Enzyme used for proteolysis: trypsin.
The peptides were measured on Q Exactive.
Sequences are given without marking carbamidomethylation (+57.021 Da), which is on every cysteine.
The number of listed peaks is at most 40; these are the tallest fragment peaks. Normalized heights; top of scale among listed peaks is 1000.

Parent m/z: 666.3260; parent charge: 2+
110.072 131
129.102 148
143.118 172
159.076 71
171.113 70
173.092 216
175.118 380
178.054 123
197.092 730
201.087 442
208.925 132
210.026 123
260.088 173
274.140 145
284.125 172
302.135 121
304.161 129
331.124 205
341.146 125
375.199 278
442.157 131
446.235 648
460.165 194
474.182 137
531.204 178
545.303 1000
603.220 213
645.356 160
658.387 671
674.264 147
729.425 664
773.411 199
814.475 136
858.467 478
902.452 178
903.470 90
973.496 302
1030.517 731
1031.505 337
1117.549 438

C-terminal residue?
Arginine (R)

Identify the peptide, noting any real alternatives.
[Acetyl]-TASGDEAIVAAER
Conf.: 0.99

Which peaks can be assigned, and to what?
143.118 is int. VA-CO, 159.076 is int. AS, 171.113 is int. VA, 173.092 is int. EA-CO, 175.118 is y1, 197.092 is b2-H2O, 201.087 is int. EA, 260.088 is int. SGD, 274.140 is a3, 284.125 is b3-H2O, 302.135 is b3, 304.161 is y2, 331.124 is int. ASGD, 341.146 is b4-H2O, 375.199 is y3, 446.235 is y4, 474.182 is b5, 545.303 is y5, 603.220 is b6, 658.387 is y6, 674.264 is b7, 729.425 is y7, 858.467 is y8, 973.496 is y9, 1030.517 is y10, 1117.549 is y11

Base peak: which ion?
Peak m/z 545.303 -> y5: the last 5 residues (VAAER), charge 1+.

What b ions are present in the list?
b3, b5, b6 and b7.

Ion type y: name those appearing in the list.
y1, y2, y3, y4, y5, y6, y7, y8, y9, y10 and y11.

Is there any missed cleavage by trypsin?
No.